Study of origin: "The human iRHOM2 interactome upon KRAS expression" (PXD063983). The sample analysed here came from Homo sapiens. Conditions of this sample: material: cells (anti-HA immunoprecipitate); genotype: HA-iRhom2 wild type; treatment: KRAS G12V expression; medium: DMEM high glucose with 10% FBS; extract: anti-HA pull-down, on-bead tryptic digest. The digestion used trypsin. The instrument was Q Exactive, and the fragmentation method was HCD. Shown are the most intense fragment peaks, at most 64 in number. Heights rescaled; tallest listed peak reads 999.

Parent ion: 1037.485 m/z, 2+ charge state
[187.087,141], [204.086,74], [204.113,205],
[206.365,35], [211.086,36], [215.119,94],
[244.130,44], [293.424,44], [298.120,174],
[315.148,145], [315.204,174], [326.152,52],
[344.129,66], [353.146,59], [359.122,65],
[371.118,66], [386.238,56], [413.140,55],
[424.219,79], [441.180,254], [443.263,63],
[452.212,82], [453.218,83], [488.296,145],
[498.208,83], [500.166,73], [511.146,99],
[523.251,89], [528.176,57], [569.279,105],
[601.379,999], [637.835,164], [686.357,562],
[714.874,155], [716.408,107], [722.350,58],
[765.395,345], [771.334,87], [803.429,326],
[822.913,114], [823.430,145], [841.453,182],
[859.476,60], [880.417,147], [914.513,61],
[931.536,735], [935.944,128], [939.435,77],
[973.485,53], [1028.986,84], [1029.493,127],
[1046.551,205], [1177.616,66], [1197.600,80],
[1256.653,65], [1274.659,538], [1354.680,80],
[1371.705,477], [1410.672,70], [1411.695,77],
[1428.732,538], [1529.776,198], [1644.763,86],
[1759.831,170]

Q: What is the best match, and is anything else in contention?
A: WQDDTGPPMDKSDLGQKR
Assignment confidence: 99%

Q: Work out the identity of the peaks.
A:
- int. DK, 244.130
- b_2-NH3+, 298.120
- b_2+, 315.148
- int. PPM, 326.152
- int. PMD, 344.129
- int. QDD, 359.122
- b_3-NH3+, 413.140
- int. PPMD, 441.180
- y_4+, 488.296
- b_4-NH3+, 528.176
- int. PPMDK, 569.279
- y_5+, 601.379
- y_11++, 637.835
- y_12++, 686.357
- y_13++, 714.874
- y_6+, 716.408
- y_14++, 765.395
- y_7+, 803.429
- y_15++, 822.913
- y_16++, 880.417
- y_8-NH3+, 914.513
- y_8+, 931.536
- y_17-NH3++, 935.944
- prec-NH3++, 1028.986
- prec-NH3++ isotope, 1029.493
- y_9+, 1046.551
- y_10+, 1177.616
- y_11-H2O+, 1256.653
- y_11+, 1274.659
- y_12-NH3+, 1354.680
- y_12+, 1371.705
- y_13-NH3+, 1411.695
- y_13+, 1428.732
- y_14+, 1529.776
- y_16+, 1759.831

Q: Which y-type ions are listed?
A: y4, y5, y6, y7, y8, y9, y10, y11, y12, y13, y14, y15 and y16.